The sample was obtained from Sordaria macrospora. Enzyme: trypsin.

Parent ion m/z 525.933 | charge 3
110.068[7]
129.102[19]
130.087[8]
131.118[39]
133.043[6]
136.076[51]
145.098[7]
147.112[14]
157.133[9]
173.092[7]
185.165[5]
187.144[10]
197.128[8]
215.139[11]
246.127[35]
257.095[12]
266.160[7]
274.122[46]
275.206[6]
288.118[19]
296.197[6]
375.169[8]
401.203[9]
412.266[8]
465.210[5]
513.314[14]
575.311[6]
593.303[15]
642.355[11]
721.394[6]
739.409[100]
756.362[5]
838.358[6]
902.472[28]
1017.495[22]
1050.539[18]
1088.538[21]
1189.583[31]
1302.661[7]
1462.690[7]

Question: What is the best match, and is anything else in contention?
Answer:
1. LC[Carbamidomethyl]LTADYPETHKK (99%)

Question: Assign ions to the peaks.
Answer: 147.112 = y1, 275.206 = y2, 412.266 = y3, 513.314 = y4, 642.355 = y5, 739.409 = y6, 902.472 = y7, 1017.495 = y8, 1088.538 = y9, 1189.583 = y10, 1302.661 = y11, 1462.690 = y12, 274.122 = b2, 129.102 = y1-H2O, 130.087 = y1-NH3, 721.394 = y6-H2O, 246.127 = a2, 145.098 = internal-TA-CO, 173.092 = internal-TA, 187.144 = internal-LT-CO, 197.128 = internal-LT-H2O, 215.139 = internal-LT, 266.160 = internal-HK, 288.118 = internal-TAD, 375.169 = internal-C[Carbamidomethyl]LT, 401.203 = internal-LTAD, 465.210 = internal-PETH, 593.303 = internal-PETHK, 133.043 = Imm-C(cam), 136.076 = Imm-Y

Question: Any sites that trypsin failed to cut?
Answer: missed=1; after K12.

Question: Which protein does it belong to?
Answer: AB hydrolase-1 domain-containing protein (SMACR_00373, A0A8S8ZJ94), residues 155 to 167.

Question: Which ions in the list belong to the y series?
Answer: y1, y2, y3, y4, y5, y6, y7, y8, y9, y10, y11 and y12.

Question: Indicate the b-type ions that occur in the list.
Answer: b2.